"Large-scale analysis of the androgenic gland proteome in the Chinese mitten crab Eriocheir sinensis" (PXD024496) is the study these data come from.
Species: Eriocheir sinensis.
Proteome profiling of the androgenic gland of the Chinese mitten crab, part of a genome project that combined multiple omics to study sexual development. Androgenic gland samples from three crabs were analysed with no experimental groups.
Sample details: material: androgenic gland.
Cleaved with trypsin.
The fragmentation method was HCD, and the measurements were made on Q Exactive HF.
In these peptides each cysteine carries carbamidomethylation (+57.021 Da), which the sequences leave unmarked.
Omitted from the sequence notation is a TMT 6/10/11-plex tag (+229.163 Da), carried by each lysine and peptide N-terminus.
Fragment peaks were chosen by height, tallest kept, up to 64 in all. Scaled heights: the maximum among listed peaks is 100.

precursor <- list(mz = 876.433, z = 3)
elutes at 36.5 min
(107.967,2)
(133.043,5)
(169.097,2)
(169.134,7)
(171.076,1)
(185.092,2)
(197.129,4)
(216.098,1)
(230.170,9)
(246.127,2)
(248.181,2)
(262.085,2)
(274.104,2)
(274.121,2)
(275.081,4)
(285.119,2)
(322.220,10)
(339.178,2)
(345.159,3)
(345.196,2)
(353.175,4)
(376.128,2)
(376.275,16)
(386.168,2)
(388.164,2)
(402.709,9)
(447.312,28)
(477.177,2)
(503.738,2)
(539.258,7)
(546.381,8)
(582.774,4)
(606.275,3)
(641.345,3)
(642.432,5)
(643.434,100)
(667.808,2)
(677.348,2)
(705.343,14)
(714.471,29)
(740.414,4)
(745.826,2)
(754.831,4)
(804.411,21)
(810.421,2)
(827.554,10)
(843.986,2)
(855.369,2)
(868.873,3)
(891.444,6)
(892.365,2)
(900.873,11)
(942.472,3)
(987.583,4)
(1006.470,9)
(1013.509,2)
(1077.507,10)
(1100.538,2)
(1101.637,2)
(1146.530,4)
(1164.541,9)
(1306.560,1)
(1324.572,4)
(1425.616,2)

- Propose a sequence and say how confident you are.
  DM[Oxidation]NVVSN[Deamidated]ASCTTNCLAPVAK
P(correct): 0.99

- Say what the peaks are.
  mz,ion
376.28,y1
447.31,y2
546.38,y3
643.43,y4
322.22,y4++
714.47,y5
827.55,y6
987.58,y7
1101.64,y8
345.20,b1
606.28,b3
705.34,b4
804.41,b5
891.44,b6
1006.47,b7
1077.51,b8
1164.54,b9
1324.57,b10
1425.62,b11
641.35,b4-CH4SO
740.41,b5-CH4SO
942.47,b7-CH4SO
1013.51,b8-CH4SO
1100.54,b9-CH4SO
1146.53,b9-H2O
1306.56,b10-H2O
677.35,a4
169.10,AP internal
169.13,PV-CO internal
197.13,PV internal
216.10,TN internal
246.13,CL-CO internal
262.09,M[Oxidation]N internal
274.10,SN[Deamidated]A internal
274.12,CL internal
275.08,NC internal
345.16,CLA internal
376.13,TNC internal
388.16,NCL internal
477.18,CTTN internal
133.04,immonium C(cam)
230.17,cleaved tag

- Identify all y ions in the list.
  y1, y2, y3, y4, y5, y6, y7 and y8.